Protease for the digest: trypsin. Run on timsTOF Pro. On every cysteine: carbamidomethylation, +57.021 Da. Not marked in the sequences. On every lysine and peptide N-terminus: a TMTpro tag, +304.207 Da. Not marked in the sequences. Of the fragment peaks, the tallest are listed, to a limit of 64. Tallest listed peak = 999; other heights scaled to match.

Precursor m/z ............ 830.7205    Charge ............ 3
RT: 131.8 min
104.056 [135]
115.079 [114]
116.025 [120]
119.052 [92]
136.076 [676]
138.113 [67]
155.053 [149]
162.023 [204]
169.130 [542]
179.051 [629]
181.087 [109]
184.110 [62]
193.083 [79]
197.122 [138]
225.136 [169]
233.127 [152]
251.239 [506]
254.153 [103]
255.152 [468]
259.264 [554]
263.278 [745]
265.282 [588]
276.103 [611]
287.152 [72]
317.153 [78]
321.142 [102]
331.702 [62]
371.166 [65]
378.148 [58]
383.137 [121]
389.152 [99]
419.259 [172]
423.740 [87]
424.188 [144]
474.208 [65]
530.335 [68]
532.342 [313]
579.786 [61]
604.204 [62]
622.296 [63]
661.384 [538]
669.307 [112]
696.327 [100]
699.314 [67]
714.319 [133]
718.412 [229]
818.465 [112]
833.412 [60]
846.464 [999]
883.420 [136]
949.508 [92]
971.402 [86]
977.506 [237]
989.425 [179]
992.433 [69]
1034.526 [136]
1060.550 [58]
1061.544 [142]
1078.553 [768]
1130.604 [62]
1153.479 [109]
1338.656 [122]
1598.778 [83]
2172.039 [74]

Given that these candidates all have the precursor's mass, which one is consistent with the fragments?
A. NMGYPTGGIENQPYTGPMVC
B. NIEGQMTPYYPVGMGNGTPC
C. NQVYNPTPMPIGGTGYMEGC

NIEGQMTPYYPVGMGNGTPC, candidate B. b and y ions that find a matching peak: 2 for A, 12 for B and 2 for C.

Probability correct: 0.99
Ions assigned: Imm-Y = 136.08; y1 = 179.05; y2 = 276.10; b1 = 419.26; int PYY = 424.19; b2 = 532.34; b3 = 661.38; b4 = 718.41; a5 = 818.47; b5 = 846.46; a6 = 949.51; y10-H2O = 971.40; b6 = 977.51; y10 = 989.43; b7-H2O = 1060.55; b7-NH3 = 1061.54; b7 = 1078.55; b9 = 1338.66; b11 = 1598.78